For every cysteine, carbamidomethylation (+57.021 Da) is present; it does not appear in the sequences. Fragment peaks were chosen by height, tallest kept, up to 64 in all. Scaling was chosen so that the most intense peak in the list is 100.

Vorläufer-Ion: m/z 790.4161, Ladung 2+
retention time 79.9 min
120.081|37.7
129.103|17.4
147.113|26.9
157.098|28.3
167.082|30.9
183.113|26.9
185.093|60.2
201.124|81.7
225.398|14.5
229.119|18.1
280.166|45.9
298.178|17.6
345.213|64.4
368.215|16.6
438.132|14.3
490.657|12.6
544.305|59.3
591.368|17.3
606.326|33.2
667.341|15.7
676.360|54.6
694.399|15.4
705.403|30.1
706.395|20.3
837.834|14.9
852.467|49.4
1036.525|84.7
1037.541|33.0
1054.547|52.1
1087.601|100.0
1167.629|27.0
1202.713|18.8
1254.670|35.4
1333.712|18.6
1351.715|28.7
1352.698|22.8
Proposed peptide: EVPSIW[Oxidation]FVNFPTK (prob. 0.90)
Modified residues: oxidation on W6 | Elemental formula: C77H110N16O20 | Explained intensity: 65% | Cleavages seen: 9 of 12 | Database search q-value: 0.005 | Protein's organism: Aspergillus oryzae | Order taken from the database: E1-V2, N9-F10, P11-T12
Ions assigned: 1036.525 y8-18, 201.124 a2, 345.213 y3, 185.093 internal PS, 676.360 y11^2, 1054.547 y8, 852.467 y7, 120.081 F immonium, 1254.670 y10, 606.326 y5, 167.082 internal PS-18, 705.403 y6, 1351.715 y11, 157.098 internal PS-28, 1167.629 y9, 147.113 y1, 1333.712 y11-18, 229.119 b2, 298.178 a3, 129.103 y1-18, 667.341 y11-18^2

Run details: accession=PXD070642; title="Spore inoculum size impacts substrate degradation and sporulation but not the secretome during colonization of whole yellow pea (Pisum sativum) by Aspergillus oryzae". Species in the dataset: Lathyrus oleraceus and Aspergillus oryzae RIB40. Conditions of this sample: material: aqueous extract of colonized pea; time: 7 days; medium: whole yellow pea (solid-state fermentation). The digestion used trypsin. The mass spectrometer used for acquisition was Orbitrap Exploris 480.